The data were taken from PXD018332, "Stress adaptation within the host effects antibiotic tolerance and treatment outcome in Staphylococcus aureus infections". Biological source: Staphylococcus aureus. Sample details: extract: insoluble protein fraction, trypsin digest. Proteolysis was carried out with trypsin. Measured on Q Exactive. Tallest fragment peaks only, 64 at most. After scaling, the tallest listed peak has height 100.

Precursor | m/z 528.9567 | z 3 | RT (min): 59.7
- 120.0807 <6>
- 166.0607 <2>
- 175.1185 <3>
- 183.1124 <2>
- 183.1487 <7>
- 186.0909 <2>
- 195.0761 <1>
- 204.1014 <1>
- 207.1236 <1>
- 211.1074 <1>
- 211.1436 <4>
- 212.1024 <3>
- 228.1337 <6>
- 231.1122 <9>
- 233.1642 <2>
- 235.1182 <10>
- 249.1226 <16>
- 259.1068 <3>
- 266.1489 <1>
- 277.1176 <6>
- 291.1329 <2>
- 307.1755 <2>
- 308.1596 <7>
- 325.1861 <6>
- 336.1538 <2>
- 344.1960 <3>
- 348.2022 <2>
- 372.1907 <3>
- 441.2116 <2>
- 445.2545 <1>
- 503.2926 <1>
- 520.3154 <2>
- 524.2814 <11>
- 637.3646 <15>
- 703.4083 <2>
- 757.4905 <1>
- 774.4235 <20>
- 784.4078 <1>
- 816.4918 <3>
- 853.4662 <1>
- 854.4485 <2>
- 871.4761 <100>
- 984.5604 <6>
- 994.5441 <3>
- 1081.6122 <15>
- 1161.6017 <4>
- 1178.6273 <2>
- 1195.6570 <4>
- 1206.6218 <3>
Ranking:
* EFINPLPHISYVR: 0.99
Mods: none
Molecular formula: C75H113N19O19
Monoisotopic mass: 1583.8460 Da
Explained intensity: 81%
Bond coverage: 9 of 12
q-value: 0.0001
Protein match: Probable malate:quinone oxidoreductase 2 (mqo2, P65424)
Location: 108-120
Protein's organism: Staphylococcus aureus
Neutral mass: 1583.848 Da
Assignments:
120.0807 → imm(F)
175.1185 → y1
183.1487 → int. PL-CO
207.1236 → int. PH-CO
211.1436 → int. PL
212.1024 → int. NP
228.1337 → int. IN
235.1182 → int. PH
249.1226 → a2
259.1068 → b2-H2O
277.1176 → b2
325.1861 → int. INP
348.2022 → int. LPH
372.1907 → b3-H2O
445.2545 → int. PLPH
524.2814 → y4
637.3646 → y5
774.4235 → y6
853.4662 → y7-H2O
854.4485 → y7-NH3
871.4761 → y7
984.5604 → y8
1081.6122 → y9
1178.6273 → y10-NH3
1195.6570 → y10